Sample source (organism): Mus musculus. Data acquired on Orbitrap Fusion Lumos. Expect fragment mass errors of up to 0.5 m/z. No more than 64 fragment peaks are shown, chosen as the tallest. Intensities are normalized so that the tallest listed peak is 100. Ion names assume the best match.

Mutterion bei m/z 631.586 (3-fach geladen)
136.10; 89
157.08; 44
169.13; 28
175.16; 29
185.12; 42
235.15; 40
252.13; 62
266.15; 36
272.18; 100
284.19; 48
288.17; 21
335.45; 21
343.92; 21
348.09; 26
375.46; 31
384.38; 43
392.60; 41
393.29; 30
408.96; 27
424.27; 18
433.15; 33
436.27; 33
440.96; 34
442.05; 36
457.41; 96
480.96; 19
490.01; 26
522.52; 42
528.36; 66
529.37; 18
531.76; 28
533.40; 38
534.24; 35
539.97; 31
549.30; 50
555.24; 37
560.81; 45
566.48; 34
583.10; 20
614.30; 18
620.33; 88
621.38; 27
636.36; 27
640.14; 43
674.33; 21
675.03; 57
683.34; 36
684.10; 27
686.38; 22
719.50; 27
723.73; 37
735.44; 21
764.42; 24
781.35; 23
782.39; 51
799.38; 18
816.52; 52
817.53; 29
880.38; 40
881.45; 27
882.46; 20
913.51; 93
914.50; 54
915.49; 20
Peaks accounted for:
457.41: y9 2+
913.51: y9
620.33: y6
252.13: b2
914.50: y9 isotope
816.52: y8 or b14 2+
549.30: y5
157.08: y1-H2O
436.27: y4
175.16: y1
719.50: y7
408.96: y8 2+
621.38: y6 isotope
799.38: b6 or y8-NH3
Candidate sequences:
#1 NHS(ph)GS(ph)RT(ph)PPVALSSSR | firm, 99%
Formula: C67H116N25O33P3
Theoretical neutral mass: 1891.7380 Da
Matched intensity: 29%
Protein match: Serine/arginine repetitive matrix protein 2 (Srrm2, Q8BTI8)
Location: 2050-2065
Taxon: Mus musculus
Observed mass: 1891.736 Da